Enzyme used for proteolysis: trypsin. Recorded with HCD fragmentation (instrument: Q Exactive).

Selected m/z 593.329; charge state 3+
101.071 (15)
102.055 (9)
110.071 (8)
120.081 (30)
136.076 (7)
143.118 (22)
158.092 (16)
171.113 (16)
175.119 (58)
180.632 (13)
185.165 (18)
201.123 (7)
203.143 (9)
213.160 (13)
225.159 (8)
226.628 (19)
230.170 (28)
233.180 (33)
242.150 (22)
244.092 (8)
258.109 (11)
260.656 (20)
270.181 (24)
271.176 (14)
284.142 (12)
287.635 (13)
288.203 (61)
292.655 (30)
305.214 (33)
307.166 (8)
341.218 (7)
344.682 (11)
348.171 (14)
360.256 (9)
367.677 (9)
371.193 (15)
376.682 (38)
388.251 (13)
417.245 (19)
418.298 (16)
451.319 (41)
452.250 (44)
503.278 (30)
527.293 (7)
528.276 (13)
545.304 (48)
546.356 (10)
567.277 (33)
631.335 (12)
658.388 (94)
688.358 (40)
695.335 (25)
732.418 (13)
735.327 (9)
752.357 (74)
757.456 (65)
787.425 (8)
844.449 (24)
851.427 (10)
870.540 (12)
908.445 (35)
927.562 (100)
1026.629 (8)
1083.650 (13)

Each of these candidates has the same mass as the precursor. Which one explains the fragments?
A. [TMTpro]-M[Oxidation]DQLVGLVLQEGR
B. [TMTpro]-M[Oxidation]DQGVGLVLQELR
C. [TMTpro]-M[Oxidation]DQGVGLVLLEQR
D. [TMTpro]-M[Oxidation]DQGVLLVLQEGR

Candidate B: [TMTpro]-M[Oxidation]DQGVGLVLQELR. b and y ion matches: 5 for A, 16 for B, 14 for C and 9 for D.

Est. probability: 0.99
Assigned peaks:
mz,ion
175.119,y1
288.203,y2
417.245,y3
545.304,y4
658.388,y5
757.456,y6
870.540,y7
927.562,y8
1026.629,y9
1083.650,y10
452.250,b1
567.277,b2
695.335,b3
752.357,b4
851.427,b5
908.445,b6
158.092,y1-NH3
271.176,y2-NH3
527.293,y4-H2O
528.276,y4-NH3
503.278,b2-CH4SO
631.335,b3-CH4SO
688.358,b4-CH4SO
735.327,b4-NH3
787.425,b5-CH4SO
844.449,b6-CH4SO
143.118,internal-GL-CO
171.113,internal-GL
185.165,internal-LV-CO
213.160,internal-LV
242.150,internal-LQ
244.092,internal-DQ
258.109,internal-QE
270.181,internal-VGL
341.218,internal-VLQ
371.193,internal-LQE
101.071,immonium Q
102.055,immonium E
305.214,tag ion